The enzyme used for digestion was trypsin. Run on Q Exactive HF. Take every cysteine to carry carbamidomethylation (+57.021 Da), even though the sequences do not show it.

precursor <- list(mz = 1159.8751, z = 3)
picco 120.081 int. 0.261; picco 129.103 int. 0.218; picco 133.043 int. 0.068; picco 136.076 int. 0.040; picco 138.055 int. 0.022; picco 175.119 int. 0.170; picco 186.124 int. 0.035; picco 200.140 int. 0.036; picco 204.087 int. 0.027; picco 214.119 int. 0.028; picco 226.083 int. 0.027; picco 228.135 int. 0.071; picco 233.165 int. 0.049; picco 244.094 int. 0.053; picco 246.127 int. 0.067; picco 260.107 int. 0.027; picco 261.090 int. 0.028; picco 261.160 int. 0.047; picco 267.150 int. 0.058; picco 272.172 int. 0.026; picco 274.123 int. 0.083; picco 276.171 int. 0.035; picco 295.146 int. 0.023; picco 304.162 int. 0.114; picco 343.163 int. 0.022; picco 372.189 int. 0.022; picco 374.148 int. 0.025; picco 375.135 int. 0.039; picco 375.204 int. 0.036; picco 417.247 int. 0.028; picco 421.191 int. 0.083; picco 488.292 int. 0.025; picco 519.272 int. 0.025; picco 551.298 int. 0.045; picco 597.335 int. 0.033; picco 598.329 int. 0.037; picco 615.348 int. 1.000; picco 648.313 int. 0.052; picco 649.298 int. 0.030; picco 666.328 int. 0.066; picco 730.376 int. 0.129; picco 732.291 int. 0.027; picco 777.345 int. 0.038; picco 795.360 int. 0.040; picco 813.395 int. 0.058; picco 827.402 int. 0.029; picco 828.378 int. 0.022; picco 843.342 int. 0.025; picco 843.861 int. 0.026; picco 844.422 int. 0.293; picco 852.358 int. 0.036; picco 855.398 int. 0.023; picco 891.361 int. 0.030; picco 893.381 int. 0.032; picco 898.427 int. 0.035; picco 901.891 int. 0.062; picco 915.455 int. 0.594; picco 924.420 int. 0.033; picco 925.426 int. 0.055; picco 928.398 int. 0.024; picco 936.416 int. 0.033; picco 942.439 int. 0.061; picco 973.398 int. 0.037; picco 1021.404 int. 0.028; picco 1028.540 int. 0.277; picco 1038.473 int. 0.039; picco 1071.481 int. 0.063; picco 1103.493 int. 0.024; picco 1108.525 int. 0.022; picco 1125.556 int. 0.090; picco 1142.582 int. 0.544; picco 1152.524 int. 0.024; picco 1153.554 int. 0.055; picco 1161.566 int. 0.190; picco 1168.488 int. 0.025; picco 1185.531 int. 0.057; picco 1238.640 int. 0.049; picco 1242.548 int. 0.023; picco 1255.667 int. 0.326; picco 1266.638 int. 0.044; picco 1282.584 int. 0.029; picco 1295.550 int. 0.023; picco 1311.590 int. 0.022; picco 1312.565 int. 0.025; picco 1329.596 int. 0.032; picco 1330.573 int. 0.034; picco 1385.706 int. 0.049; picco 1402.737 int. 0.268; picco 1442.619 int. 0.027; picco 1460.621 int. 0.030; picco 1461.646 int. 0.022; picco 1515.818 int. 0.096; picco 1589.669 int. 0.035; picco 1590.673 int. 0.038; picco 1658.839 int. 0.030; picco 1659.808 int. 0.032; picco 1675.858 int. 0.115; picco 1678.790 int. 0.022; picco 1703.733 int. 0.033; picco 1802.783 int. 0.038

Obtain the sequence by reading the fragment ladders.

The uncharged mass of the precursor at m/z 1159.8751 (3+) is 3476.603 Da.

y series (read from the C-terminus; start 19.018, water plus a proton):
y1 175.119: +156.101 = R
y2 304.162: +129.043 = E
y3 417.247: +113.085 = L/I
y5 615.348: +198.101 = a mass that would fit P + T
y6 730.376: +115.028 = D
y7 844.422: +114.046 = N
y8 915.455: +71.033 = A
y9 1028.540: +113.085 = L/I
y10 1142.582: +114.042 = N
y11 1255.667: +113.085 = L/I
y12 1402.737: +147.070 = F
y13 1515.818: +113.081 = L/I
y14 1675.858: +160.040 = C(+57.02)
From the final y ion to the whole peptide (MH+): 1801.75 = a gap, not read here

Here is the b series, read from the N-terminus and starting from a proton (1.007):
b2 295.146: +294.139 = a mass that would fit F + F
b4 551.298: +256.152 = a mass that would fit K + Q
b5 666.328: +115.030 = D
b6 813.395: +147.067 = F
b7 942.439: +129.044 = E
b8 1071.481: +129.042 = E
b9 1185.531: +114.050 = N
b10 1242.548: +57.017 = G
b12 1460.621: +218.073 = a mass that would fit A + M(+15.99), or M + S
b13 1589.669: +129.048 = E
b15 1802.783: +213.114 = a mass that would fit G + R, or N + V

Reading, N- to C-terminus: [294.139 Da][256.152 Da]DFEENG[218.073 Da]E[213.114 Da]CLFLNLAND[198.101 Da]LER (unresolved stretches are given as masses). Any L could be I.

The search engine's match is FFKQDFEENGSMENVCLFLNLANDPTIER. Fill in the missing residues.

294.139 Da is FF, whose residues add up to 294.137.
256.152 Da is KQ, whose residues add up to 256.154.
218.073 Da is SM, whose residues add up to 218.073.
213.114 Da is NV, whose residues add up to 213.111.
198.101 Da is PT, whose residues add up to 198.100.
Whole peptide: calculated 3476.602 Da, measured 3476.603.

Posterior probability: 99%
What each peak is: immonium F (120.081); immonium C(cam) (133.043); y1 (175.119); NV-CO internal (186.124); LN-CO internal (200.140); NV internal (214.119); LN internal (228.135); LF-CO internal (233.165); QD internal (244.094); CL-CO internal (246.127); VC internal (260.107); ME internal (261.090); LF internal (261.160); a2 (267.150); CL internal (274.123); FK internal (276.171); b2 (295.146); y2 (304.162); ENV internal (343.163); KQD internal (372.189); NVC internal (374.148); MEN internal (375.135); FLN internal (375.204); y3 (417.247); CLF internal (421.191); b4 (551.298); y5-H2O (597.335); y5 (615.348); b5-H2O (648.313); b5-NH3 (649.298); b5 (666.328); y6 (730.376); b6 (813.395); y7 (844.422); b14^2+ (852.358); b15-NH3^2+ (893.381); y8-NH3 (898.427); b15^2+ (901.891); y8 (915.455); b7-H2O (924.420); b7 (942.439); b16-NH3^2+ (973.398); y9 (1028.540); b8 (1071.481); y10-NH3 (1125.556); y10 (1142.582); b9 (1185.531); y11-NH3 (1238.640); b10 (1242.548); y11 (1255.667); y12-NH3 (1385.706); y12 (1402.737); b12-H2O (1442.619); b12 (1460.621); y13 (1515.818); b13 (1589.669); b13 M+1 (1590.673); y14-NH3 (1658.839); y14 (1675.858); b15 (1802.783)